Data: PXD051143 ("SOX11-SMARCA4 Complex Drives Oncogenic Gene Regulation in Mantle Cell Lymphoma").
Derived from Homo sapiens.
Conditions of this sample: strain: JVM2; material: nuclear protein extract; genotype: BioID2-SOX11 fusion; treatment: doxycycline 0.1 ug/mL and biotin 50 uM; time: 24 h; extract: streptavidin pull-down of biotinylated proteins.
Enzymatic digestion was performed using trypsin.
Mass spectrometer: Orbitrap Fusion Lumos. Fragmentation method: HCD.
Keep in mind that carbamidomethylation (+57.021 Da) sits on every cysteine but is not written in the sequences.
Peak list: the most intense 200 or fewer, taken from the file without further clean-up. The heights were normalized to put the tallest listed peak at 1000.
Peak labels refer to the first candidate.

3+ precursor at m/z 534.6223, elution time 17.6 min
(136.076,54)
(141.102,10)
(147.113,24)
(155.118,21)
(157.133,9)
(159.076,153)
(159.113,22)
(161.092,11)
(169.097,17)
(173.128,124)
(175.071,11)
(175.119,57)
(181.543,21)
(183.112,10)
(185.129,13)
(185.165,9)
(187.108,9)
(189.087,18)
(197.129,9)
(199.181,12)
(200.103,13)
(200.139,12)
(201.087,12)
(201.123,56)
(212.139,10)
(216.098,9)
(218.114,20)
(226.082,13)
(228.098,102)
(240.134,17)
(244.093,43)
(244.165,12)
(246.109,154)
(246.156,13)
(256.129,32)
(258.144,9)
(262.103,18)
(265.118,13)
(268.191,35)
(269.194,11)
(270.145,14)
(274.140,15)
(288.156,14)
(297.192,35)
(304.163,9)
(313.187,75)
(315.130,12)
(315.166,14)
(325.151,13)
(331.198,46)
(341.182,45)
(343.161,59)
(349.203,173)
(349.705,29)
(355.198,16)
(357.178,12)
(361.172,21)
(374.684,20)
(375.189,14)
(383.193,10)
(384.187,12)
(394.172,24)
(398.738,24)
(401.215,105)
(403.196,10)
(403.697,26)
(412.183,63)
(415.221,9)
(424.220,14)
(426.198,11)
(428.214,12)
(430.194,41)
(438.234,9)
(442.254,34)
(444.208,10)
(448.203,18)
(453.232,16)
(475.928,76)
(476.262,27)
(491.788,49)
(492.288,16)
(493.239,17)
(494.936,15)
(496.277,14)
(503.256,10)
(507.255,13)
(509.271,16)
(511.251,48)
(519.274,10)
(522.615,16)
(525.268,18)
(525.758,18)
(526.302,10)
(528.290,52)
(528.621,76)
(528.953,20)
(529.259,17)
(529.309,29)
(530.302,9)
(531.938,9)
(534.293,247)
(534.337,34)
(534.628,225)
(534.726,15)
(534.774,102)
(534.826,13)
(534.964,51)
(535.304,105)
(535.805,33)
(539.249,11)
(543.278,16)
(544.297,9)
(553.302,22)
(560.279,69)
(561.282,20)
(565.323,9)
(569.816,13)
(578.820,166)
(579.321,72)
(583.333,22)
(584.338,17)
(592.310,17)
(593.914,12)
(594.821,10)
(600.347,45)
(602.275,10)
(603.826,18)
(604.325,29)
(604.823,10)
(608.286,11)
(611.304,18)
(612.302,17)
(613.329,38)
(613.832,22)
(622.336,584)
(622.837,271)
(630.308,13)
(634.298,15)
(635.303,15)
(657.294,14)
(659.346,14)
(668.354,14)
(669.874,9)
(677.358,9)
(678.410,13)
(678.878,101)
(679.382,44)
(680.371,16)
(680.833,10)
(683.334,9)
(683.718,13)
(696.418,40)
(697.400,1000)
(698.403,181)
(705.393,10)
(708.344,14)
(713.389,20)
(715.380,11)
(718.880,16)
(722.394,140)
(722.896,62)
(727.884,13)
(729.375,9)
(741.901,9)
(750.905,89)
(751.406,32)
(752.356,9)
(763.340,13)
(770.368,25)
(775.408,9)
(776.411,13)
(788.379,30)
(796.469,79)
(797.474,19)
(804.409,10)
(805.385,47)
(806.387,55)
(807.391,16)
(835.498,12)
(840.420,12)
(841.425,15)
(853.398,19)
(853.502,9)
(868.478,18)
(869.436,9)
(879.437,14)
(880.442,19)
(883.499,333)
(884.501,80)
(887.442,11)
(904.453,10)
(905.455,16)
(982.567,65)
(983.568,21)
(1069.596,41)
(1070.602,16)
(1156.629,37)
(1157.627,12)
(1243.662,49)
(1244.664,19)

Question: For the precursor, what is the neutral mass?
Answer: In daltons, 1600.845, from (m/z − 1.00728) × 3.

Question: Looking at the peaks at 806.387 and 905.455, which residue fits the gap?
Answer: Peak-to-peak difference 99.068; matches valine (V), residue mass 99.068.

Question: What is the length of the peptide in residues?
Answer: It has 16 residues.

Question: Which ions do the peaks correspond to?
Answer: internal PA-CO (141.102), b2 (159.076), internal SV-CO (159.113), internal PA (169.097), internal SI-CO (173.128), internal SS (175.071), y1 (175.119), internal SI-H2O (183.112), internal SV (187.108), internal VP (197.129), internal AK (200.139), internal SI (201.123), a3 (218.114), b3-H2O (228.098), internal GSI-H2O (240.134), internal SSS-H2O (244.093), b3 (246.109), internal SSV-H2O (256.129), internal GSI (258.144), internal SSS (262.103), internal SIS-H2O (270.145), internal SSV (274.140), internal SIS (288.156), internal PAK (297.192), y2 (304.163), b4-H2O (341.182), y6 2+ (349.203), y6 2+ isotope (349.705), internal KPE (355.198), internal SSSV (361.172), internal SISS (375.189), y3-NH3 (384.187), y7 2+ (398.738), y3 (401.215), b5-H2O (428.214), y8 2+ (442.254), y9 2+ (491.788), y9 2+ isotope (492.288), y10-H2O 2+ (526.302), p-H2O 3+ (528.621), p-H2O 3+ isotope (528.953), y4 (529.309), y11-H2O 2+ (569.816), y11 2+ (578.820), y11 2+ isotope (579.321), y5 (600.347), b7-H2O (602.275), y12-H2O 2+ (613.329), y12-H2O 2+ isotope (613.832), y12 2+ (622.336), y12 2+ isotope (622.837), y13-H2O 2+ (669.874), y13 2+ (678.878), y13 2+ isotope (679.382), y6-NH3 (680.371), y6 (697.400), y6 isotope (698.403), y14-H2O 2+ (713.389), y14 2+ (722.394), y14 2+ isotope (722.896), y15-H2O 2+ (741.901), y15 2+ (750.905), y15 2+ isotope (751.406), b9-H2O (788.379), y7 (796.469), y7 isotope (797.474), b9 (806.387), b9 isotope (807.391), y8 (883.499), y8 isotope (884.501), b10-H2O (887.442), b10 (905.455), y9 (982.567), y9 isotope (983.568), y10 (1069.596), y10 isotope (1070.602), y11 (1156.629), y11 isotope (1157.627), y12 (1243.662), y12 isotope (1244.664)

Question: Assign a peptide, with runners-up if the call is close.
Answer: TGSISSSVSVPAKPER
Match probability: 0.99
Not ruled out: none